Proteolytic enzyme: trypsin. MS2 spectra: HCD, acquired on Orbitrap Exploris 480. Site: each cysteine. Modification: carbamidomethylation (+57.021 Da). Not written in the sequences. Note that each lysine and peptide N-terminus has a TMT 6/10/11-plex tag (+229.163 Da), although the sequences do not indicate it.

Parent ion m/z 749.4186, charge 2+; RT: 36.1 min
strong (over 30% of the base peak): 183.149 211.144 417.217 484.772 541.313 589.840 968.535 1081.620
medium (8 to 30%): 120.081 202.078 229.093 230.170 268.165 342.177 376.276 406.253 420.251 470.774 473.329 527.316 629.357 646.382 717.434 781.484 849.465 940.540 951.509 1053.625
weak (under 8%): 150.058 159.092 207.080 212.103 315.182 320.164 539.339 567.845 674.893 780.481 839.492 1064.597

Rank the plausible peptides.
1) RNEPIEIPIGM 99%

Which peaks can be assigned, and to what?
{"484.772": "b6^2", "968.535": "b6", "183.149": "internal PI-CO", "589.840": "b8^2", "541.313": "b7^2", "211.144": "internal PI", "417.217": "y4", "1081.620": "b7", "1053.625": "a7", "230.170": "whole tag", "940.540": "a6", "629.357": "b3", "951.509": "b6-NH3", "646.382": "b9^2", "420.251": "b5^2", "268.165": "internal PIG", "320.164": "y3", "674.893": "b10^2", "150.058": "y1", "207.080": "y2", "839.492": "b5", "1064.597": "b7-NH3"}

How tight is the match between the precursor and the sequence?
That is an error of +0.2 ppm, since the calculated m/z is 749.4185.

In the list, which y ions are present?
y1, y2, y3 and y4.

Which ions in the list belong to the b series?
b3, b5, b6, b7, b8, b9 and b10.

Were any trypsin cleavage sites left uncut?
After R1; 1 in total.